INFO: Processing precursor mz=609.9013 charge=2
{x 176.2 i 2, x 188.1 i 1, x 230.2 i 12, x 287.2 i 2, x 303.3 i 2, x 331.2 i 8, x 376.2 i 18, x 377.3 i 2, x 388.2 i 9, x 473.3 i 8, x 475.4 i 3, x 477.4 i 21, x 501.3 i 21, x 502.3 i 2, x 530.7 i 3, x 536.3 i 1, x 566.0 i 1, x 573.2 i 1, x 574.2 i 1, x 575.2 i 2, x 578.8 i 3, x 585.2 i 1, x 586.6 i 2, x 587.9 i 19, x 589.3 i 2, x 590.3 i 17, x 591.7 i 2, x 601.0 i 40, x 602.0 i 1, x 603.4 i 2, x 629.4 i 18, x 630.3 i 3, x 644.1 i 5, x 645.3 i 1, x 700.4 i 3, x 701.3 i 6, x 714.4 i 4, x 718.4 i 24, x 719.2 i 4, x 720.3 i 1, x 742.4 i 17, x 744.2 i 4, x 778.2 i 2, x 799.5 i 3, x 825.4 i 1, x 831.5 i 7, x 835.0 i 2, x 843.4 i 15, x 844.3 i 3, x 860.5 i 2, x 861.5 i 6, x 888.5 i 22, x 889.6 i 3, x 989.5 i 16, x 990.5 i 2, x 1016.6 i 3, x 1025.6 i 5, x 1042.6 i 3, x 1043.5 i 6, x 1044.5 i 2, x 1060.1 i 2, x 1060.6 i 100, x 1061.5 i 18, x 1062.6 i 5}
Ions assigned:
y1: 376.2
y2: 477.4
y3: 590.3
y4: 718.4
y5: 831.5
y6: 888.5
b1: 331.2
b2: 388.2
b3: 501.3
b4: 629.4
b5: 742.4
b6: 843.4
y4-H2O: 700.4
y4-NH3: 701.3
a1: 303.3
a3: 473.3
a5: 714.4
prec-H2O++: 601.0
y1 13C: 377.3
b3 13C: 502.3
b4 13C: 630.3
y4 13C: 719.2
b6 13C: 844.3
y6 13C: 889.6
Best hit: [+229.1629]-TGIQITK[+229.1629]
Confidence in the match: very high, 99%
Molecular formula: C49[13C]8H101N11[15N]2O15; Error: +10.8 ppm; Source protein: Autonomous glycyl radical cofactor (grcA, P68067); Species: Escherichia coli; Termini: one end was not made by the enzyme

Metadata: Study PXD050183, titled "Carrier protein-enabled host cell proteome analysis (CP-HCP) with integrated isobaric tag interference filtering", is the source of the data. The sample was taken from Escherichia coli. Sample conditions: strain: DH5-alpha; material: cell lysate digest; medium: LB broth. Peptides were produced with trypsin as the protease. Run on Orbitrap Fusion, fragmented with CID. The fragment scans are low resolution (about ±0.5 m/z).